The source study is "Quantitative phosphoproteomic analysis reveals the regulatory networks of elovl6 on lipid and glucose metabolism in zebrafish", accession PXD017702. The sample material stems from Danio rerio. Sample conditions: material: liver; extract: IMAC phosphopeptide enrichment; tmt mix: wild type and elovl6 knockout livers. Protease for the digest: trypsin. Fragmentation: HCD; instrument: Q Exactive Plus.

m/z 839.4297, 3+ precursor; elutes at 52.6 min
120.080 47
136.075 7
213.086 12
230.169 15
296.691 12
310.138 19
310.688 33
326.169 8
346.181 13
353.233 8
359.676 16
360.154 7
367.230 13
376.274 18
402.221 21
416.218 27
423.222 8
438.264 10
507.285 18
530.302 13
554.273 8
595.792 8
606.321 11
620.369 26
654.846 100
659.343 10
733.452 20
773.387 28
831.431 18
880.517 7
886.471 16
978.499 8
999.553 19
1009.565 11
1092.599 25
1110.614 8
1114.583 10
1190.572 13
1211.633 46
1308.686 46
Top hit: [TMT6plex]-AHS[Phospho]LLFETPPDLINEALGGGR (99%)
Theoretical neutral mass: 2515.2675 Da
Bond coverage: 14 of 20
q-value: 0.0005
Protein match: Phosphatase and actin regulator 4A (phactr4a, F1QIC4)
Position in protein: 442-462
Order taken from the database: A1-H2, S3-L4, A16-L17, G18-R21
Marked peaks: 120.08 imm F, 213.09 internal-PD, 230.17 tag ion, 310.14 internal-PPD, 310.69 b4-H3PO4++, 326.17 internal-PDL, 346.18 y4, 359.68 b4++, 367.23 b5-H3PO4++, 416.22 b5++, 423.22 internal-PPDL, 438.26 b2, 507.29 b3-H3PO4, 530.30 y6, 554.27 b7++, 595.79 b8-H2O++, 606.32 y12++, 620.37 b4-H3PO4, 654.85 y13++, 659.34 y7, 733.45 b5-H3PO4, 773.39 y8, 831.43 b5, 880.52 b6-H3PO4, 886.47 y9, 978.50 b6, 999.55 y10, 1009.57 b7-H3PO4, 1110.61 b8-H3PO4, 1114.58 y11, 1190.57 b8-H2O, 1211.63 y12, 1308.69 y13